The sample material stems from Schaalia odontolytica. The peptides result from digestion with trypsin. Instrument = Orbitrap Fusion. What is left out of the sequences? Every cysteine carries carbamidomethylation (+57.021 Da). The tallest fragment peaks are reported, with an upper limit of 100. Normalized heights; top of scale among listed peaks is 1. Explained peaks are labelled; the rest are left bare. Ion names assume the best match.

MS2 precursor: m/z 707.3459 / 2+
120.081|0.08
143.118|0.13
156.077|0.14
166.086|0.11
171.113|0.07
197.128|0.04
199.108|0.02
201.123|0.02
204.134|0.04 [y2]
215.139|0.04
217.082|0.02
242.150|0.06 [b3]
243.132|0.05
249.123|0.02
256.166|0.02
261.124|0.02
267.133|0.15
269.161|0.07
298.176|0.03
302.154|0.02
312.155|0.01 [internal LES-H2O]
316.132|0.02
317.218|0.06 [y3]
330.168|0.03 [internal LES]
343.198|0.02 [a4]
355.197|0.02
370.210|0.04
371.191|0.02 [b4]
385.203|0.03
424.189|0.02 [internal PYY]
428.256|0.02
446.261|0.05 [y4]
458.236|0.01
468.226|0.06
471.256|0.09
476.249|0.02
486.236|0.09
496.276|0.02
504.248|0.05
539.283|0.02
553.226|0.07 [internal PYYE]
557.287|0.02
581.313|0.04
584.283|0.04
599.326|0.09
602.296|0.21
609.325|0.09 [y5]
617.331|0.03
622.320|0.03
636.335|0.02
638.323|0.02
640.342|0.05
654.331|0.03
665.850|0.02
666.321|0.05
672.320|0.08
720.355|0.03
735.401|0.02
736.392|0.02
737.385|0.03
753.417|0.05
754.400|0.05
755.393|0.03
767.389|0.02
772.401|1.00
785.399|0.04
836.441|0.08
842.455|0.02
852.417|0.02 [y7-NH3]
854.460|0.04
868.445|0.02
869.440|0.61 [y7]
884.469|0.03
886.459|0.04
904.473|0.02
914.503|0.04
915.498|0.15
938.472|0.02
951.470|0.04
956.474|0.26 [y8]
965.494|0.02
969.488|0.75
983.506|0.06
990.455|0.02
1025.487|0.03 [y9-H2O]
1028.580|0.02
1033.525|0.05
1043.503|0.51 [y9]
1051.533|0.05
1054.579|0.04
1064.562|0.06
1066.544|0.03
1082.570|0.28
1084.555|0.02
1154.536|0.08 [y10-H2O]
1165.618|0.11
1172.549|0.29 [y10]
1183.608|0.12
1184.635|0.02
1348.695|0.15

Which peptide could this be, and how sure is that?
AGLESSPYYELGK, 0.99

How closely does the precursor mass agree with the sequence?
The m/z should be 707.3485 in theory, so the error is -3.6 ppm.

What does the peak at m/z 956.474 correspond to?
That peak, m/z 956.474, is y8: the last 8 residues (SPYYELGK), charge 1+.

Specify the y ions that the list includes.
y2, y3, y4, y5, y7, y8, y9 and y10.

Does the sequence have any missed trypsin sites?
No missed cleavages.